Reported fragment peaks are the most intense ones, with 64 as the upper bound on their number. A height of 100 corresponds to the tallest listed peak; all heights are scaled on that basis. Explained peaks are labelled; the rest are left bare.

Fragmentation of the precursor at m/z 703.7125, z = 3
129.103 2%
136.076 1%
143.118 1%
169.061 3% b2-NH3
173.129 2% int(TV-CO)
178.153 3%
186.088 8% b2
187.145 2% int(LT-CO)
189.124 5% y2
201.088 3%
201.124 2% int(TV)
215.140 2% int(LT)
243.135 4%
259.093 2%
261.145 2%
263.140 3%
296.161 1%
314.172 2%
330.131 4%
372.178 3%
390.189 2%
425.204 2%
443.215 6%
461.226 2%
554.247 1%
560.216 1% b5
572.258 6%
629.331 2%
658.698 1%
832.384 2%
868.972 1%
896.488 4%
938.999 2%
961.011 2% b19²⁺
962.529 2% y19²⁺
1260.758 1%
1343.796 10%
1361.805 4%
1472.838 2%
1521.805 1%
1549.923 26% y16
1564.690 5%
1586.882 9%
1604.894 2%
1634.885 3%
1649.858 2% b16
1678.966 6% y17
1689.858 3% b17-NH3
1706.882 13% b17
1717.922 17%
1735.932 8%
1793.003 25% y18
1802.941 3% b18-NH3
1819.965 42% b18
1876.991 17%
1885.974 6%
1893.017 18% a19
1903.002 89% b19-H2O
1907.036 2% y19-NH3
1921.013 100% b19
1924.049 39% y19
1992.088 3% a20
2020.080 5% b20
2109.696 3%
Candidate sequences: {"GQMNEPPGARARVALTGLTVA": "90%"}
Elemental formula: C89H153N29O28S | Mass error: -0.2 ppm | Source protein: ATP synthase F(1) complex subunit beta, mitochondrial (ATP5F1B, P06576) | Location: 270-290 | Measured neutral mass: 2108.116 Da | Order taken from the database: G1-Q2, P6-T16

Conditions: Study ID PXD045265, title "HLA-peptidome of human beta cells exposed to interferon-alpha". The sample analysed here came from Homo sapiens. The sample: strain: ECN90 beta-cell line; material: pancreatic beta cells; treatment: interferon-alpha; fraction: odd HPLC fractions pool. The peptides went into the measurement without being digested by a protease. These spectra were measured on Q Exactive HF.